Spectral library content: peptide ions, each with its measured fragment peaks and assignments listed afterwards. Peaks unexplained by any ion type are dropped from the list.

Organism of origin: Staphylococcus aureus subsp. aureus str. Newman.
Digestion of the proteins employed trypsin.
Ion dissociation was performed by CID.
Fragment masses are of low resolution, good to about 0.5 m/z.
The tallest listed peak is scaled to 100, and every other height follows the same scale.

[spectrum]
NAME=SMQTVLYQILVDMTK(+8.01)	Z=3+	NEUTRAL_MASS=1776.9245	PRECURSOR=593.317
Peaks
714.56 = 100 [y6+]
827.61 = 50 [y7+]
951.68 = 35 [b8+]
560.04 = 35 [y9++]
601.39 = 33 [y5+]
532.86 = 32 [b9++]
780.36 = 29 [y13++]
502.38 = 24 [y4+]
803.58 = 20 [b14-H2O++]
523.86 = 19 [b9-H2O++]
642.41 = 19 [b6-H2O+]
580.65 = 18 [b10-H2O++]
529.29 = 17 [b5-H2O+]
478.44 = 15 [y8++]
715.61 = 15 [y6+ 13C]
476.43 = 14 [b8++]
1064.70 = 14 [b9+]
660.39 = 11 [b6+]
414.21 = 9 [y7++]
771.70 = 8 [y13-H2O++]
955.69 = 7 [y8+]
357.99 = 7 [y6++]
666.08 = 5 [y11++]
Match confidence: 99%